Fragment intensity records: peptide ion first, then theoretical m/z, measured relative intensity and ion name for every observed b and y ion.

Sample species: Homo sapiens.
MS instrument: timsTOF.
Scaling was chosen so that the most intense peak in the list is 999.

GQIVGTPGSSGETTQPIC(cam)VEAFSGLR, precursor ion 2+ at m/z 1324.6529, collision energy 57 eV
455.261 619 b5
556.309 533 b6
579.325 409 y5
779.405 428 y7
797.415 447 b9
878.473 476 y8
884.447 466 b10
1038.504 999 y9
1070.511 466 b12
1248.641 95 y11
1272.607 723 b14
1400.665 314 b15

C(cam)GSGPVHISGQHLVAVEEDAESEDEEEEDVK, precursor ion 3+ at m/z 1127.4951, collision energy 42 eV
490.251 385 y4
558.234 562 b6
609.278 377 b12++
619.293 621 y5
665.820 548 b13++
695.293 333 b7
715.354 562 b14++
748.336 392 y6
750.872 555 b15++
800.407 474 b16++
864.928 451 b17++
877.379 333 y7
895.409 207 b9
929.449 999 b18++
986.963 562 b19++
992.405 81 y8
1025.927 488 y18++
1087.003 326 b21++
1121.448 67 y9
1130.519 511 b22++
1195.040 414 b23++
1208.480 237 y10
1252.553 525 b24++
1337.523 437 y11
1568.152 348 b29++

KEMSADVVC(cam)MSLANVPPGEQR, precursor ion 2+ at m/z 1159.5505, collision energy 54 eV
662.281 335 b6
683.347 999 y6
761.350 354 b7
967.496 297 y9
1151.489 405 b10
1167.612 316 y11
1458.683 114 y13

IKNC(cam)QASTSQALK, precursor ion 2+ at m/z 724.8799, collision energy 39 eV
260.197 999 y2
356.229 812 b3
546.325 518 y5
715.356 544 b6
734.404 366 y7
802.388 392 b7
805.441 598 y8
933.500 312 y9
1093.531 268 y10
1118.526 473 b10
1189.563 241 b11
1207.574 428 y11

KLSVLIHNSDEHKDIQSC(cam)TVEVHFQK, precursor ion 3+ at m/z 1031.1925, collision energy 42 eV
428.287 467 b4
654.455 858 b6
791.514 358 b7
808.923 739 b14++
859.930 999 y14++
865.465 640 b15++
1107.616 597 b10
1147.556 510 y9
1219.561 760 y20++
1425.696 630 y24++

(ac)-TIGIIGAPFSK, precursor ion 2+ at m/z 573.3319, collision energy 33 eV
257.150 189 b2
314.171 999 b3
427.255 100 b4
540.339 117 b5
606.325 597 y6
719.409 470 y7
832.493 109 y8